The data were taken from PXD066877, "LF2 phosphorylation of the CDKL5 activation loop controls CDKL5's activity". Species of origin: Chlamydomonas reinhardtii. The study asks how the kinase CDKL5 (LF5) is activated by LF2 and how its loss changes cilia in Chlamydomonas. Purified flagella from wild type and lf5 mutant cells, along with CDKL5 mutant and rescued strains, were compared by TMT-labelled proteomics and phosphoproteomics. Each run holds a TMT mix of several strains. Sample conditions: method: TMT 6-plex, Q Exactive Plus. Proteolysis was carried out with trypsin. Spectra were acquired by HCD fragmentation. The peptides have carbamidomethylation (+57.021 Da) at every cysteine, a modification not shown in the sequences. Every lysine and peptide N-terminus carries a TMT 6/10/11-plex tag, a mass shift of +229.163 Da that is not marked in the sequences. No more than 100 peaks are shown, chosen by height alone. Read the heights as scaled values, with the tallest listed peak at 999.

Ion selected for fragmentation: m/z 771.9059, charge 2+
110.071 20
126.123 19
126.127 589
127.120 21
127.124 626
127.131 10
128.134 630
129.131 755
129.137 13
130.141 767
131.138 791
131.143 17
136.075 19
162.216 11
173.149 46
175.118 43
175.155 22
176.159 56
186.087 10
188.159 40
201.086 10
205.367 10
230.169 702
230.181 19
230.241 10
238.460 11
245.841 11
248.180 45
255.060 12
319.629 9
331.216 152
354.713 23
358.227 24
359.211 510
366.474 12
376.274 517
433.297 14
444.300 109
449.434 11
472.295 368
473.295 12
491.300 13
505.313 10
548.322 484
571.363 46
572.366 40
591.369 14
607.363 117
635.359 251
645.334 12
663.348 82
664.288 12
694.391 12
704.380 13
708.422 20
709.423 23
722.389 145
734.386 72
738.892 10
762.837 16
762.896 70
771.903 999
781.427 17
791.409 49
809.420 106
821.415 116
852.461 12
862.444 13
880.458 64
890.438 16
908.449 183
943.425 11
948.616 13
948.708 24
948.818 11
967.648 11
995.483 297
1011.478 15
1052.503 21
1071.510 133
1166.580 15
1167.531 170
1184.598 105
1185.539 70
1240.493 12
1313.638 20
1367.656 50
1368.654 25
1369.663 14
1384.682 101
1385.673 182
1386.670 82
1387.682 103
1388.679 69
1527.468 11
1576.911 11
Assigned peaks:
mz,ion
376.274,y1
491.300,y2
548.322,y3
663.348,y4
734.386,y5
821.415,y6
908.449,y7
1071.510,y8
1184.598,y9
359.211,b1
472.295,b2
635.359,b3
722.389,b4
809.420,b5
880.458,b6
995.483,b7
1052.503,b8
1167.531,b9
645.334,y4-H2O
890.438,y7-H2O
1166.580,y9-H2O
704.380,b4-H2O
791.409,b5-H2O
862.444,b6-H2O
331.216,a1
444.300,a2
607.363,a3
694.391,a4
781.427,a5
852.461,a6
762.896,parent-H2O++
771.903,parent++
136.075,immonium Y
230.169,whole tag
126.123,tag reporter
126.127,tag reporter
127.120,tag reporter
127.124,tag reporter
127.131,tag reporter
128.134,tag reporter
129.131,tag reporter
129.137,tag reporter
130.141,tag reporter
131.138,tag reporter
131.143,tag reporter
473.295,b2 isotope
Peptide call: ELYSSADGDK
How sure: 99%
PTMs: only the fixed ones | Elemental formula: C61[13C]8H109N13[15N]2O24 | Error: -0.4 ppm | Explained intensity: 87% | Protein match: Uncharacterized protein (CHLRE_01g032150v5, A0A2K3E6T1) | Taxon: Chlamydomonas reinhardtii | Neutral mass: 1541.797 Da | Order not fixed by the main ion series: none